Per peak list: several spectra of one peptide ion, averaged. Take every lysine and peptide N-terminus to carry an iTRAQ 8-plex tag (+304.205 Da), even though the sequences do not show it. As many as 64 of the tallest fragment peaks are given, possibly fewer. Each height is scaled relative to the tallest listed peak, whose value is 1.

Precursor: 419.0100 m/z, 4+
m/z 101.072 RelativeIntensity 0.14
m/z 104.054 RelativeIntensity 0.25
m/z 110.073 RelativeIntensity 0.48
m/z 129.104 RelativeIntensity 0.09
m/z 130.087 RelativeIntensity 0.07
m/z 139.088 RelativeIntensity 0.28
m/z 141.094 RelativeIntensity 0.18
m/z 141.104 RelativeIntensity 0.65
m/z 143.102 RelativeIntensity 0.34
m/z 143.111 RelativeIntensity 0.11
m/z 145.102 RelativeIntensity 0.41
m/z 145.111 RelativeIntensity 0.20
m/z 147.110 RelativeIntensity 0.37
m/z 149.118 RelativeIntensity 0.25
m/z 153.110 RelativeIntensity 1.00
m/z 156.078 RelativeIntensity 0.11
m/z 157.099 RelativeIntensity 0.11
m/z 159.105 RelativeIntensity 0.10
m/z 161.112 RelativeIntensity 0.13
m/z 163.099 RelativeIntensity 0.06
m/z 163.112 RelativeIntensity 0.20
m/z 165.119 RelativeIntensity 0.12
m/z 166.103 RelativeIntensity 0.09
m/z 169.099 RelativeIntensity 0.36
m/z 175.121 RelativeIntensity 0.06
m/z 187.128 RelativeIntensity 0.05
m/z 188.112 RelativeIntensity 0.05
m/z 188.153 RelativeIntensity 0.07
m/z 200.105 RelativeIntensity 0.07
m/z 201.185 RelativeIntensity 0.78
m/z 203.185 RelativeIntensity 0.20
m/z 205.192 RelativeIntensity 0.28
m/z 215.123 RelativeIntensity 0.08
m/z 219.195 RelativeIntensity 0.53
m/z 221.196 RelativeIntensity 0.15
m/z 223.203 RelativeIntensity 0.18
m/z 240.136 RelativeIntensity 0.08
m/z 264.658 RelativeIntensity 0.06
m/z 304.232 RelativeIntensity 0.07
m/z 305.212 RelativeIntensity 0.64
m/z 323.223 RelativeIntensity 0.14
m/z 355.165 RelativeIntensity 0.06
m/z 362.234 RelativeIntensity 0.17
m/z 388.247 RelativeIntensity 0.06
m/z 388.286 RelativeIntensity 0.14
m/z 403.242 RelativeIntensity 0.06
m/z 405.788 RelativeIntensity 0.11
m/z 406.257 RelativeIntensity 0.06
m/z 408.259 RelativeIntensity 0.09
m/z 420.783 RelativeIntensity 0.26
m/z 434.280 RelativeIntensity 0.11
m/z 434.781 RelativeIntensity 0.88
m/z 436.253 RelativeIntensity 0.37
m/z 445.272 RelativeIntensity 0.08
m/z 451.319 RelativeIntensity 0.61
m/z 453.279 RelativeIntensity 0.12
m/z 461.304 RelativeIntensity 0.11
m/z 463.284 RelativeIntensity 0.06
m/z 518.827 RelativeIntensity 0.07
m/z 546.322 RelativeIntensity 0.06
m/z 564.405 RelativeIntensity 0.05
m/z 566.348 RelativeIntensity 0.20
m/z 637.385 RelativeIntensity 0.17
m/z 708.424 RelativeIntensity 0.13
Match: MKPAADK, probability 99%
Modified residues: only the fixed ones; Elemental formula: C53[13C]21H129N18[15N]3O19S; Matched intensity: 26%; Cleavages seen: 6 of 6; Protein match: Malonyl CoA-acyl carrier protein transacylase (fabD, P0AAI9); Position in protein: 205-211
Explained peaks: {"b2++": 434.781, "cleaved tag": 305.212, "y1": 451.319, "b1": 436.253, "imm. M": 104.054, "y2": 566.348, "y3": 637.385, "y4": 708.424, "a1": 408.259, "internal PAA": 240.136, "b4++": 518.827, "internal PAAD": 355.165, "y5++": 403.242}

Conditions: In terms of species, the sample is from Escherichia coli. MS2 fragmentation method: HCD.